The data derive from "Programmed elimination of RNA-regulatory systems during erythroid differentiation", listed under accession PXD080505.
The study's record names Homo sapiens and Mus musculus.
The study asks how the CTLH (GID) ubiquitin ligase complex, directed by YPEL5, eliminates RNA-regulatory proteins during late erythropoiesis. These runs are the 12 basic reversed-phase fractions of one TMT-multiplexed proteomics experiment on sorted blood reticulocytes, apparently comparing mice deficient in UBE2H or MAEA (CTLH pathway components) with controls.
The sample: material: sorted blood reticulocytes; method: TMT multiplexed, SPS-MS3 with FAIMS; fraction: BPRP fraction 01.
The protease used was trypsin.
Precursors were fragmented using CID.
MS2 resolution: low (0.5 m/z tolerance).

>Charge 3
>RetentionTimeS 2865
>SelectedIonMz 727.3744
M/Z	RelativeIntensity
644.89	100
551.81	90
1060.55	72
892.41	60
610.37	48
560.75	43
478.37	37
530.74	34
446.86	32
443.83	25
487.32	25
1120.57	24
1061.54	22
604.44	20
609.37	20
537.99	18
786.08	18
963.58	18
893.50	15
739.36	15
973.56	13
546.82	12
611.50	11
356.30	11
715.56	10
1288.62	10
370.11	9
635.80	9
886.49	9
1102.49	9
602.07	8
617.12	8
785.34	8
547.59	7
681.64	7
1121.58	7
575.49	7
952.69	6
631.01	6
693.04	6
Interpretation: (tmt)-DQEHFSFPAPANPPLQR
Posterior probability: 99%
Next best: n/a
Modifications: a TMT 6/10/11-plex tag on the N-terminus
Molecular formula: C96[13C]4H147N26[15N]O28
Precursor error: +0.0 ppm
Share of listed intensity explained: 74%
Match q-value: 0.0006
Precursor neutral mass: 2179.101 Da
Fragment assignments: b4^2 370.11, b5^2 443.83, y8^2 446.86, b6^2 487.32, y10^2 530.74, b7^2 560.75, y11^2 604.44, b8^2 609.37, y5 610.37, y5 isotope 611.50, b9-H2O^2 635.80, b9^2 644.89, b4 739.36, b12^2 786.08, b5 886.49, y8 892.41, y8 isotope 893.50, y9 963.58, b6 973.56, y10 1060.55, y10 isotope 1061.54, b7-H2O 1102.49, b7 1120.57, b7 isotope 1121.58, b9 1288.62